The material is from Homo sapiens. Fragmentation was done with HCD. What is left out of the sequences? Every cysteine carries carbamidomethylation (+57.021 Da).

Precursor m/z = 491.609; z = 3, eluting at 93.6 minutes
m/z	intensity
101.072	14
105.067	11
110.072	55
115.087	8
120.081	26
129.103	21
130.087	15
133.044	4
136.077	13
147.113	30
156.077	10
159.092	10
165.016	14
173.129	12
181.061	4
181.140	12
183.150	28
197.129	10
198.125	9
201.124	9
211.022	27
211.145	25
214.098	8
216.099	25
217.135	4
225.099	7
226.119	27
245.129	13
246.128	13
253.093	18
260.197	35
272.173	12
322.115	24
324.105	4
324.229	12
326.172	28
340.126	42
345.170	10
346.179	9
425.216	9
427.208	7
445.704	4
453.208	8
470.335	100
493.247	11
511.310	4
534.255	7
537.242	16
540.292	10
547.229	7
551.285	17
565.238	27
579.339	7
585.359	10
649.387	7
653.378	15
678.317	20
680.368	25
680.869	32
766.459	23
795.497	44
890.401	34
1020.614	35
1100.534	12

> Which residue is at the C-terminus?
Lysine (K).

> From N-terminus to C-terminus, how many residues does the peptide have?
Number of residues: 13.

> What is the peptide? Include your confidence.
ISDHPQPIDPLLK, firm, 99%

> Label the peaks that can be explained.
ion	m/z
y1	147.11
y2	260.20
y4	470.34
y5	585.36
y7	795.50
y9	1020.61
y10++	579.34
y12++	680.37
b2	201.12
b4	453.21
b6	678.32
b10	1100.53
y1-H2O	129.10
y1-NH3	130.09
b9-H2O++	493.25
a2	173.13
a4	425.22
int(SDH-H2O)	322.12
int(PLL)	324.23
int(PID)	326.17
int(SDH)	340.13
int(PQPID)	551.29
immonium Q	101.07
immonium H	110.07
y12++ isotope	680.87

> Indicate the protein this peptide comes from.
Cullin-associated NEDD8-dissociated protein 1 (CAND1, Q86VP6), residues 993 to 1005.

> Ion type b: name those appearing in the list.
b2, b4, b6 and b10.